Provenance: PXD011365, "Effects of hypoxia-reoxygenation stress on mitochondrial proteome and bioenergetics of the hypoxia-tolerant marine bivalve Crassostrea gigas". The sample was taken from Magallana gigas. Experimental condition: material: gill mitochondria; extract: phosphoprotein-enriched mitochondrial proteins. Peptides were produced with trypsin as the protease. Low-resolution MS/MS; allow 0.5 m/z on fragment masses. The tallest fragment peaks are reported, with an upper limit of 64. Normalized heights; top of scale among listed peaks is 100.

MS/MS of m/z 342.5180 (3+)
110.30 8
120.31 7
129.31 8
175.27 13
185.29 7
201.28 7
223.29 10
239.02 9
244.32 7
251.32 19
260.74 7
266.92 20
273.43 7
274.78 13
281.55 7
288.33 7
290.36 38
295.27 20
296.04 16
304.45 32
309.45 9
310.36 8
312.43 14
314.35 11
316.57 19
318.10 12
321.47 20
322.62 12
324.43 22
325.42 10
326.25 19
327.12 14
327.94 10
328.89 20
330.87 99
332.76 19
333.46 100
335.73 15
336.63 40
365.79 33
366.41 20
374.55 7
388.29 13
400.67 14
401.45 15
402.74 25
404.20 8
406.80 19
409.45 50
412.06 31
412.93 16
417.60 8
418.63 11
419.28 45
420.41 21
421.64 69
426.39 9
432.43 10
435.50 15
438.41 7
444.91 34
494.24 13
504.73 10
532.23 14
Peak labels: 175.27 = y1 | 290.36 = y2 | 419.28 = y3 | 266.92 = y4²⁺ | 330.87 = y5²⁺ | 388.29 = y6²⁺ | 444.91 = y7²⁺ | 251.32 = b2 | 366.41 = b3 | 304.45 = b5²⁺ | 426.39 = b7²⁺ | 223.29 = a2 | 336.63 = prec-H2O³⁺
Call: HIDKLEDR, high
Molecular formula: C43H72N14O15
Share of listed intensity explained: 31%
Cleavages seen: 7 of 7
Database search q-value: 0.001
Precursor neutral mass: 1024.532 Da
Order not fixed by the main ion series: none